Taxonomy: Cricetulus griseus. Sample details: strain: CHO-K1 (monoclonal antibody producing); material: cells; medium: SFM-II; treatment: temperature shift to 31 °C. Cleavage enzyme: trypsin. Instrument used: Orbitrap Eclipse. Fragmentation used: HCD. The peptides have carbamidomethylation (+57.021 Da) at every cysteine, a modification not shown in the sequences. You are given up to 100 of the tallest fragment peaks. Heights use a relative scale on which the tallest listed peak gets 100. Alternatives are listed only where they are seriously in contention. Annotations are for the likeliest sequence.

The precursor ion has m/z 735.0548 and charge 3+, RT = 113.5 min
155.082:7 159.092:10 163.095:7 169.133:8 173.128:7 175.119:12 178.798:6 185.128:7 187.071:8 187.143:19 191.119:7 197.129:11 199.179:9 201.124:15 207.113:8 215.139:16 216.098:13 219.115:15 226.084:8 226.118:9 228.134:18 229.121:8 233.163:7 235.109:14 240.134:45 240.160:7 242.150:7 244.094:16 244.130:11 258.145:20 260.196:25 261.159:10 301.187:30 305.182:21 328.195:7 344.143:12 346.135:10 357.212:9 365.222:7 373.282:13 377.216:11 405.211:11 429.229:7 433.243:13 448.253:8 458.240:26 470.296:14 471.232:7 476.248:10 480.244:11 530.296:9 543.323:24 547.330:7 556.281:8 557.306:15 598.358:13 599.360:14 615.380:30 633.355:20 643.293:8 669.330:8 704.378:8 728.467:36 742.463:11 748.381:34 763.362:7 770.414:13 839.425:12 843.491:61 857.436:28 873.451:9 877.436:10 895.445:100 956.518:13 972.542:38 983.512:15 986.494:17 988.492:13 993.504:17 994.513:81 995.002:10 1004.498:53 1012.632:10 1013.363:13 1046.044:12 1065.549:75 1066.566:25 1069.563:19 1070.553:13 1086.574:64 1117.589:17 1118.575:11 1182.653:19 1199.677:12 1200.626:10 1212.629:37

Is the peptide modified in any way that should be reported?
The answer is no.

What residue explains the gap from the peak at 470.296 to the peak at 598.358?
The difference is 128.062, which corresponds to glutamine (Q), residue mass 128.059.

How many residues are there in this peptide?
The peptide has 19 residues.

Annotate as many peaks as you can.
260.196 → y2
373.282 → y3
187.143 → y3^2+
615.380 → y5
728.467 → y6
843.491 → y7
972.542 → y8
1086.574 → y9
1199.677 → y10
244.130 → b2
357.212 → b3
470.296 → b4
598.358 → b5
328.195 → b6^2+
770.414 → b7
857.436 → b8
429.229 → b8^2+
1004.498 → b9
1117.589 → b10
1069.563 → y9-NH3
1182.653 → y10-NH3
226.118 → b2-H2O
839.425 → b8-H2O
986.494 → b9-H2O

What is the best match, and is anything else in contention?
DKLLQGDSFLNEDLNQLIK
Certainty: 99%